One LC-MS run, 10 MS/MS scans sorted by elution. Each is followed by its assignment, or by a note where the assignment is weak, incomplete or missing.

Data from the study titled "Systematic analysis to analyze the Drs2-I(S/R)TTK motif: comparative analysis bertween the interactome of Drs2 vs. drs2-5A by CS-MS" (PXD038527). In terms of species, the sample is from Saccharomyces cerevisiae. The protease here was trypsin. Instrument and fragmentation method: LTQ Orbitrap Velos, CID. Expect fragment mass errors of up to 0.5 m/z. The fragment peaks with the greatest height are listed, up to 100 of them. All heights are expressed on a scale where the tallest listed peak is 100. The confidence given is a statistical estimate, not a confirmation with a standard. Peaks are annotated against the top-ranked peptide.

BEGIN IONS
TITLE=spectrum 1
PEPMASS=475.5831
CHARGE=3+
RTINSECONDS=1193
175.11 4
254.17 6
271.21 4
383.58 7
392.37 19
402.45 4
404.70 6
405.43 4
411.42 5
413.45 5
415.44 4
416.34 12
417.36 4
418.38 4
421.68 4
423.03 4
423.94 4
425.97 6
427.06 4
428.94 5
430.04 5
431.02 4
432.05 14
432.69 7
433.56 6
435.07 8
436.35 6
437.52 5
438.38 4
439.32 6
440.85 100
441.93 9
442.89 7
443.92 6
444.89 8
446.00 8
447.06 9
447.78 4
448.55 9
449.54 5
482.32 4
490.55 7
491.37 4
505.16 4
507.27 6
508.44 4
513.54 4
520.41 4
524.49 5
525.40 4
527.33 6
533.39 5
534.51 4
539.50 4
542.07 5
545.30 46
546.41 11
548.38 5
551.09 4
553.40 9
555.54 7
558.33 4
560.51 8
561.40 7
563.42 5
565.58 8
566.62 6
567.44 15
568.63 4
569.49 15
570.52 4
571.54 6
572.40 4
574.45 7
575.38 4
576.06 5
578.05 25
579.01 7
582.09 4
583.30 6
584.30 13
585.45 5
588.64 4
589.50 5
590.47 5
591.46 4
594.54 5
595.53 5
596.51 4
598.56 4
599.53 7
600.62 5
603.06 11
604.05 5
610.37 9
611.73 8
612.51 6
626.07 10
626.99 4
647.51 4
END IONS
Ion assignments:
175.11 y1 +R
416.34 y4 +GAI
545.30 y5 +E
578.05 y11^2
440.85 b8^2
569.49 b11^2 +EGA
626.07 b12^2 +I
417.36 y4 isotope
546.41 y5 isotope
Assignment: NRPRPSGN[Deamidated]EGAIR
How sure: 95%
Calculated monoisotopic mass: 1423.7280 Da

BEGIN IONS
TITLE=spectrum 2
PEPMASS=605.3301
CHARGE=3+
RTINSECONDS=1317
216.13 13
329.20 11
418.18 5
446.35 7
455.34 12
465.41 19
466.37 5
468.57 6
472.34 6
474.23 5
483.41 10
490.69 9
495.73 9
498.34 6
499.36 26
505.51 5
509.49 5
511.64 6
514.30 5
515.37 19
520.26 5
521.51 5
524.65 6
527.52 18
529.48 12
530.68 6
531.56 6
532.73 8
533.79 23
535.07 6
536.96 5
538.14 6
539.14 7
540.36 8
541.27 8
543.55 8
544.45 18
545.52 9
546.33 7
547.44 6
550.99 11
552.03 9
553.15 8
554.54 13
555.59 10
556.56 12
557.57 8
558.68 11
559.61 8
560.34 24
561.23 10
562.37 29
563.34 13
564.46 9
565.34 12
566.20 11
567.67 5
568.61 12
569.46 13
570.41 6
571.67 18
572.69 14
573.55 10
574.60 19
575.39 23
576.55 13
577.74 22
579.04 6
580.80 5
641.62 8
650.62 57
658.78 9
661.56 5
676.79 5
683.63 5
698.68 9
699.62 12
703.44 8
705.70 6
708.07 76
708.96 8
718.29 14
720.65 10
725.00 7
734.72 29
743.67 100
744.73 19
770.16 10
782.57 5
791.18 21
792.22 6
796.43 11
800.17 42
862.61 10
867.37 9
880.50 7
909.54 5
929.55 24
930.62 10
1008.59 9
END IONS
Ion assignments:
446.35 y4
575.39 y5 +E
703.44 y6 +K
929.55 y8 +PE
465.41 y8^2
529.48 y9^2 +K
650.62 y11^2 +NK
708.07 y12^2 +N[Deamidated]
743.67 y13^2 +A
800.17 y14^2 +L
216.13 b2 +TN
329.20 b3 +L
515.37 b5 +AN[Deamidated]
556.56 b10^2
720.65 b13^2 +KEA
498.34 b5-NH3
930.62 y8 isotope
Assignment: TNLAN[Deamidated]NKKPEKEASLR
How sure: 75%
Competing matches: TNLANN[Deamidated]KKPEKEASLR (prob. 20%)
The peaks do not settle the modification site.

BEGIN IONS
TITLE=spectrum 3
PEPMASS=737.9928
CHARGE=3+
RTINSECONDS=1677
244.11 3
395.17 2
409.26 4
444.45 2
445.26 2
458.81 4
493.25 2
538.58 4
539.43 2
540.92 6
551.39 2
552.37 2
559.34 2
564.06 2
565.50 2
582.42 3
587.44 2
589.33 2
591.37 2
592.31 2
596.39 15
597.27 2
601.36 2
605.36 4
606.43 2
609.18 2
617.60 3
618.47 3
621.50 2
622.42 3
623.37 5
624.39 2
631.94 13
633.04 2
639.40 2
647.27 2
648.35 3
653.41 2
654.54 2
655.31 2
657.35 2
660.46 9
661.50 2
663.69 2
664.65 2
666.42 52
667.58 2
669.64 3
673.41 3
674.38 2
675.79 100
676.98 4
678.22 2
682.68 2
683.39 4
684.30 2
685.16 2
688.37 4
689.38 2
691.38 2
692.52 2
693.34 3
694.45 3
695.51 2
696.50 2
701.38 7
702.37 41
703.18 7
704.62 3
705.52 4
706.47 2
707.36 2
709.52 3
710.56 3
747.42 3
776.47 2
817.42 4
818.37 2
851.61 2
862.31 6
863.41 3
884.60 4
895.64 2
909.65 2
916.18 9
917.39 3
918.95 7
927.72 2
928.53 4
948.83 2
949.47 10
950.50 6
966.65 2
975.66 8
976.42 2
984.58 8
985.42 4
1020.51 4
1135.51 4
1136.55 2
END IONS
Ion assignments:
244.11 y2 +PK
660.46 y6
747.42 y7 +S
949.47 y9 +SD
1020.51 y10 +A
1135.51 y11 +D
648.35 y12^2 +C[Carbamidomethyl]
688.37 b6
817.42 b7 +E
596.39 b10^2 +VC[Carbamidomethyl]D
631.94 b11^2 +A
776.47 b14^2 +SDS
984.58 b18^2
666.42 b12-H2O^2
661.50 y6 isotope
689.38 b6 isotope
818.37 b7 isotope
950.50 y9 isotope
1136.55 y11 isotope
Assignment: VGQHEHEVC[Carbamidomethyl]DASDSTDSIPK picked at isotope +1
How sure: 99%
Calculated monoisotopic mass: 2209.9546 Da

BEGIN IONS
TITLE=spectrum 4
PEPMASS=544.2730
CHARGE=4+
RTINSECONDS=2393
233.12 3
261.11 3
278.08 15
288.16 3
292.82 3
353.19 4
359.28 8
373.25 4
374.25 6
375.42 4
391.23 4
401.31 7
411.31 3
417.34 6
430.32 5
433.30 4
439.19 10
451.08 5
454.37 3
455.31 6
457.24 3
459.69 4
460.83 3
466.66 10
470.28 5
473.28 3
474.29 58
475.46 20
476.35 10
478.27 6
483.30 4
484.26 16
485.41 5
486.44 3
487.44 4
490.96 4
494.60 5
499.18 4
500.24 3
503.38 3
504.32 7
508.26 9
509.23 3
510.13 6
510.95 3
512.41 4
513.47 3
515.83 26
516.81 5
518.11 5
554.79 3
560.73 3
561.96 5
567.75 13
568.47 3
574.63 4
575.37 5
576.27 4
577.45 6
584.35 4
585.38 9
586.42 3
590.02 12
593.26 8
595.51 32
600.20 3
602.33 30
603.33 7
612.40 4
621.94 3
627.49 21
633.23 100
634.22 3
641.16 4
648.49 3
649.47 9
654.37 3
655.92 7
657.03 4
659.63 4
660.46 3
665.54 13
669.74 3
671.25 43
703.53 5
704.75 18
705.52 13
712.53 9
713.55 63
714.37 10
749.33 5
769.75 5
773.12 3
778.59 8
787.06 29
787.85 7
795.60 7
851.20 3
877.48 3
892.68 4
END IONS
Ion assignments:
288.16 y2 +IR
359.28 y3 +A
474.29 y4 +N[Deamidated]
602.33 y5 +Q
749.33 y6 +F
877.48 y7 +Q
439.19 y7^2
595.51 y15^3
633.23 y16^3 +I
671.25 y17^3 +N
278.08 b2 +YN
391.23 b3 +I
478.27 b4 +S
593.26 b5 +D
649.47 b11^2
713.55 b12^2 +Q
787.06 b13^2 +F
567.75 b14^3 +Q
585.38 b10^2 or y5-NH3
475.46 y4 isotope
603.33 y5 isotope
Assignment: YNISDSRPHVQQFQN[Deamidated]AIR
How sure: 90%
Competing matches: YNISDSRPHVQQFQ[Deamidated]NAIR (prob. 10%)
The peaks do not settle the modification site.
Calculated monoisotopic mass: 2173.0665 Da

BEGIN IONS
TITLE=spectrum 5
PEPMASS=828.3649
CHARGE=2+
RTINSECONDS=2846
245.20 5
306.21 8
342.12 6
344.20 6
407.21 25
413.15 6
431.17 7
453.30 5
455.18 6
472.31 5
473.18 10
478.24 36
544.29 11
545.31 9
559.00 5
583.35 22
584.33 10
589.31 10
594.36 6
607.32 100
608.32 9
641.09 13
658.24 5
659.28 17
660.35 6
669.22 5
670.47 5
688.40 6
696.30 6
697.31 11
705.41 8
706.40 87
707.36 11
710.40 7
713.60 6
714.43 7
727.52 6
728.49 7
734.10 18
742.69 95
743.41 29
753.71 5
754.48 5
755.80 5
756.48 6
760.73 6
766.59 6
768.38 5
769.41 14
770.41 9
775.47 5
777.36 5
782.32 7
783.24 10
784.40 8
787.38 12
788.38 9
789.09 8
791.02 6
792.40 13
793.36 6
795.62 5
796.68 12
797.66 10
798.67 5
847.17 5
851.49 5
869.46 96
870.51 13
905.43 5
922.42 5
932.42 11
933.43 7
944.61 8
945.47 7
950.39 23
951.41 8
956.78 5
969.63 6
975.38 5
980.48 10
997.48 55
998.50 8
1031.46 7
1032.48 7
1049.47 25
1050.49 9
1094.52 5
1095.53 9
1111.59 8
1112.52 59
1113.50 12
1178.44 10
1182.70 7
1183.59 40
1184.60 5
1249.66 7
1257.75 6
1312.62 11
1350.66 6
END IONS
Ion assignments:
306.21 y2 +MR
407.21 y3 +T
478.24 y4 +A
607.32 y5 +E
706.40 y6 +V
869.46 y7 +Y
997.48 y8 +Q
1112.52 y9 +N[Deamidated]
1183.59 y10 +A
1312.62 y11 +E
714.43 y12^2 +D
344.20 b3 +LDD
473.18 b4 +E
544.29 b5 +A
659.28 b6 +N[Deamidated]
787.38 b7 +Q
950.39 b8 +Y
1049.47 b9 +V
1178.44 b10 +E
1249.66 b11 +A
1350.66 b12 +T
589.31 y5-H2O
688.40 y6-H2O
851.49 y7-H2O
980.48 y8-NH3
1094.52 y9-H2O
1095.53 y9-NH3
455.18 b4-H2O
769.41 b7-H2O
932.42 b8-H2O
1031.46 b9-H2O
922.42 a8
608.32 y5 isotope
660.35 b6 isotope
707.36 y6 isotope
770.41 b7-H2O isotope
870.51 y7 isotope
951.41 b8 isotope
998.50 y8 isotope
1050.49 b9 isotope
1113.50 y9 isotope
1184.60 y10 isotope
Assignment: LDDEAN[Deamidated]QYVEATMR
How sure: 95%
Calculated monoisotopic mass: 1654.7145 Da

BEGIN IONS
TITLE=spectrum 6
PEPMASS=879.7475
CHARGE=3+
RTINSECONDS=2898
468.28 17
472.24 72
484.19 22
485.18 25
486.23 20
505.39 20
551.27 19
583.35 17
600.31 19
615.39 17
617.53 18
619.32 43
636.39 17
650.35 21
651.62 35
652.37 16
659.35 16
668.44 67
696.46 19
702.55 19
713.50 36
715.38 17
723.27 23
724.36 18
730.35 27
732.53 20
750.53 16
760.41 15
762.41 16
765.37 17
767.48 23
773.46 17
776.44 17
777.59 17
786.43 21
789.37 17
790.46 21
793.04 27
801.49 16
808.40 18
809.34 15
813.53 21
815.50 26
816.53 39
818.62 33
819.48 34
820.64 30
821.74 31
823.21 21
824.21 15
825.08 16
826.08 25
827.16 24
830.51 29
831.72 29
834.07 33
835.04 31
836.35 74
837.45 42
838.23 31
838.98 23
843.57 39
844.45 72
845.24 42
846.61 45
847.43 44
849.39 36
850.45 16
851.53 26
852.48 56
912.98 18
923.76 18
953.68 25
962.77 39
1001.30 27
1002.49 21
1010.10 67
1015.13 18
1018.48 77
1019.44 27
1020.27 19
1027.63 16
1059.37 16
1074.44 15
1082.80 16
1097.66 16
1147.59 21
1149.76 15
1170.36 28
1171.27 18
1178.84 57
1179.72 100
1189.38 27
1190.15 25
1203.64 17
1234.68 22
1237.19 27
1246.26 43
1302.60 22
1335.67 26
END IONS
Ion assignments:
505.39 y4
619.32 y5 +N
732.53 y6 +I
846.61 y7 +N
1018.48 y9 +N[Deamidated]G
1147.59 y10 +E
1234.68 y11 +S
1335.67 y12 +T
668.44 y12^2
818.62 y15^2 +SNV
962.77 y18^2 +SSD
600.31 b6
713.50 b7 +I
1203.64 b12
1302.60 b13 +V
702.55 b14^2 +T
953.68 b19^2
1010.10 b20^2 +I
1246.26 b24^2
583.35 b6-NH3
Assignment: QISGDVISSDSNVTSEN[Deamidated]GNINNMIK
How sure: 70%
Competing matches: QISGDVISSDSNVTSENGN[Deamidated]INNMIK (prob. 25%)
The peaks do not settle the modification site.

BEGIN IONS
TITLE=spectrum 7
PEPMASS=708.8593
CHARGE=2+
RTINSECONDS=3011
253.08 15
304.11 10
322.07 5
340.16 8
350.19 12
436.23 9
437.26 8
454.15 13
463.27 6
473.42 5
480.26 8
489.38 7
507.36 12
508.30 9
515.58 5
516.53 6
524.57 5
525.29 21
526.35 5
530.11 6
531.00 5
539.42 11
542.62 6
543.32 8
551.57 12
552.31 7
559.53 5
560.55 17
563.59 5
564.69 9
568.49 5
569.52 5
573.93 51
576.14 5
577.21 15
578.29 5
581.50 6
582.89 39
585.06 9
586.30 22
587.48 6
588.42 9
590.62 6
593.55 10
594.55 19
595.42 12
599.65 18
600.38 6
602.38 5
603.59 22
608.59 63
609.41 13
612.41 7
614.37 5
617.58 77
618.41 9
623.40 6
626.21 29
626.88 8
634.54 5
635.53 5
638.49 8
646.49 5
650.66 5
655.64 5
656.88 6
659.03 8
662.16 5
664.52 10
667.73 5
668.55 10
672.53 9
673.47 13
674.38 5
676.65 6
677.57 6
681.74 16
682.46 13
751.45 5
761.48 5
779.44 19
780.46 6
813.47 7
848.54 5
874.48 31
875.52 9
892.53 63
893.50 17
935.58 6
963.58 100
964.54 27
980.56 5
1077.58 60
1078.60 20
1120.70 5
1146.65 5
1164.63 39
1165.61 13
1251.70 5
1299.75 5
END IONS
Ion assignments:
253.08 y2 +SF
340.16 y3 +S
454.15 y4 +N
525.29 y5 +A
638.49 y6 +L
350.19 b3 +VIH
463.27 b4 +I
779.44 b7 +NDS
892.53 b8 +L
963.58 b9 +A
1077.58 b10 +N
539.42 b10^2
1164.63 b11 +S
582.89 b11^2
1251.70 b12 +S
436.23 y4-H2O
1299.75 y12-H2O
761.48 b7-H2O
874.48 b8-H2O
1146.65 b11-H2O
751.45 a7
935.58 a9
526.35 y5 isotope
780.46 b7 isotope
893.50 b8 isotope
964.54 b9 isotope
1078.60 b10 isotope
1165.61 b11 isotope
Assignment: VIHINDSLANSSF
How sure: 99%
Calculated monoisotopic mass: 1415.7045 Da; Specificity: one end was not made by the enzyme

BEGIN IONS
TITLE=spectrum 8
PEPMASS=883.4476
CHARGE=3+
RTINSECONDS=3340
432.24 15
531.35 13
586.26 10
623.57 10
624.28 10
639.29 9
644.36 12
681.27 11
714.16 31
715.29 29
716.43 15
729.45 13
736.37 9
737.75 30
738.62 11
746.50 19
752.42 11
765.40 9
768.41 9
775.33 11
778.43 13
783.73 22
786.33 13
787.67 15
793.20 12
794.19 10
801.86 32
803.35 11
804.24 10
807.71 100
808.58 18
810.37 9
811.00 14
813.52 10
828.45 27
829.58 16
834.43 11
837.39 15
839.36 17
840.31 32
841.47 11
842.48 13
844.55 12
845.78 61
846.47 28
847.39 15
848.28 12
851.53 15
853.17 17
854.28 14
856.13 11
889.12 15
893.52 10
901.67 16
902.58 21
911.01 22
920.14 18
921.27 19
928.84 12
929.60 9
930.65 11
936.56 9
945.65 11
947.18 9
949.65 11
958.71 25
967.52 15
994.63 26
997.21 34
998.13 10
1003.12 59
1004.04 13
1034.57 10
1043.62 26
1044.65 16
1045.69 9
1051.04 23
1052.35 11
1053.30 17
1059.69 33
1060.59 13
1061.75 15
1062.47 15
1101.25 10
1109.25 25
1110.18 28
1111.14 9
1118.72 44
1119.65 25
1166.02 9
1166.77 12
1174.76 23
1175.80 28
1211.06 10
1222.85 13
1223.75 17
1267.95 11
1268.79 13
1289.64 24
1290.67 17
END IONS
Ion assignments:
432.24 y4
531.35 y5 +V
644.36 y6 +L
828.45 y8 +LA
1043.62 y10 +NT
1289.64 y12 +DM
714.16 y13^2 +H
997.21 y18^2
1061.75 y19^2 +E
1175.80 y21^2 +LN[Deamidated]
1211.06 y22^2 +A
845.78 y23^3 +N
1034.57 b9
737.75 b13^2
803.35 b14^2 +M
911.01 b16^2 +NT
967.52 b17^2 +L
1003.12 b18^2 +A
1059.69 b19^2 +L
1109.25 b20^2 +V
775.33 b7-H2O
807.71 y22^3 or y15^2
829.58 y8 isotope
1044.65 y10 isotope
1290.67 y12 isotope
Assignment: INALN[Deamidated]EHQLSTHDMNTLALVIDGK
How sure: 65%
Competing matches: IN[Deamidated]ALNEHQLSTHDMNTLALVIDGK (prob. 25%)
The peaks do not settle the modification site.

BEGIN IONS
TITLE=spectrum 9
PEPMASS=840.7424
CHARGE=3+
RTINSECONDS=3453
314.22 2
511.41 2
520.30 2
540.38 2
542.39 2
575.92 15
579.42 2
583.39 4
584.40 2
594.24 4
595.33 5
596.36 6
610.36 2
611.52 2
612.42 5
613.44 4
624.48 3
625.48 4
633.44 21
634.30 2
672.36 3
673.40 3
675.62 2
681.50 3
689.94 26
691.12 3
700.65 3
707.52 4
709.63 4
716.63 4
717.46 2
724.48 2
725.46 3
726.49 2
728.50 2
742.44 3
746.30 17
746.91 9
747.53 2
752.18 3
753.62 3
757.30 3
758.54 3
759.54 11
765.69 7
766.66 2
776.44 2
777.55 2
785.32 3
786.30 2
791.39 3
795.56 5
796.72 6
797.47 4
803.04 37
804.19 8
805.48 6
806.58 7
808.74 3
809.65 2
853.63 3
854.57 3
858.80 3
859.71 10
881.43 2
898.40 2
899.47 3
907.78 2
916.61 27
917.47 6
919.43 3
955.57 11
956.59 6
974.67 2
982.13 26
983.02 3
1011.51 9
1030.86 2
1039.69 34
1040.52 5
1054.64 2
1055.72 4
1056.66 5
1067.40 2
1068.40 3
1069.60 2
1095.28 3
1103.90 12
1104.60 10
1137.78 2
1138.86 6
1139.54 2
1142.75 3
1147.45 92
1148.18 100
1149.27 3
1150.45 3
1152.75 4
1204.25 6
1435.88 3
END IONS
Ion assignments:
520.30 y4
791.39 y6 +RD
1150.45 y9 +EET
575.92 y9^2
633.44 y10^2 +N[Deamidated]
689.94 y11^2 +I
746.30 y12^2 +I
803.04 y13^2 +L
859.71 y14^2 +L
982.13 y16^2 +MN
1039.69 y17^2 +D
1103.90 y18^2 +E
1147.45 y19^2 +S
1204.25 y20^2 +L
314.22 b3 +LLS
1142.75 b10
759.54 y19-H2O^3
1011.51 b9-H2O
916.61 y15^2 or b8
Assignment: LLSEDMNLLIIN[Deamidated]EETRDDTER
How sure: 98%
Calculated monoisotopic mass: 2519.2061 Da

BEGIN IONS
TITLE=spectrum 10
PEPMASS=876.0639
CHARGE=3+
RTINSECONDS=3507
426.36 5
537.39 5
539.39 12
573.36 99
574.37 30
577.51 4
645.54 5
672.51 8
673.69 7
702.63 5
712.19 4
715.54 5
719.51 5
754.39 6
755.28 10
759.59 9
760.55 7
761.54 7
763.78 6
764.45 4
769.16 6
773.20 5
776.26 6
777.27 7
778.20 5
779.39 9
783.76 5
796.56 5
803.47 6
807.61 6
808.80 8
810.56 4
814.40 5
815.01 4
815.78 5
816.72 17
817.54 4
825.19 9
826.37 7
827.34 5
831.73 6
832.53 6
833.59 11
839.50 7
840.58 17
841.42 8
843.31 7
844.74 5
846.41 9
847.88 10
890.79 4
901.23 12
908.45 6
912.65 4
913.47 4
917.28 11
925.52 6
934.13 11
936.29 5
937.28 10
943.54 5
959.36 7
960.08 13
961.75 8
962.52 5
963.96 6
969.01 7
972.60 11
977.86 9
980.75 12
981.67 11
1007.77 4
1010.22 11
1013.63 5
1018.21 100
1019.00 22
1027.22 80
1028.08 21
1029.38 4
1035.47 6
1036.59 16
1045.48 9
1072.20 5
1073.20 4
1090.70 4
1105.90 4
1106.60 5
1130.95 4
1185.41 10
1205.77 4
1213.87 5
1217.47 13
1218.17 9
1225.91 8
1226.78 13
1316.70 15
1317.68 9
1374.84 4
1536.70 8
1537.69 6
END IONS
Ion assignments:
573.36 y5
672.51 y6 +V
759.59 y7 +S
846.41 y8 +S
901.23 y16^2
937.28 y17^2 +A
754.39 b6
825.19 b7 +A
1185.41 b10 +SC[Carbamidomethyl]L
1316.70 b11 +M
1536.70 b13 +GY
833.59 b14^2 +Q[Deamidated]
977.86 b17^2 +DSS
1027.22 b18^2 +V
1226.78 b22^2
943.54 y9-H2O
1018.21 b18-H2O^2
1217.47 b22-H2O^2
574.37 y5 isotope
1317.68 b11 isotope
1537.69 b13 isotope
Assignment: IYDQSFASC[Carbamidomethyl]LMGYQ[Deamidated]DSSVPSTIR
How sure: 60%
Competing matches: IYDQ[Deamidated]SFASC[Carbamidomethyl]LMGYQDSSVPSTIR (prob. 30%)
The peaks do not settle the modification site.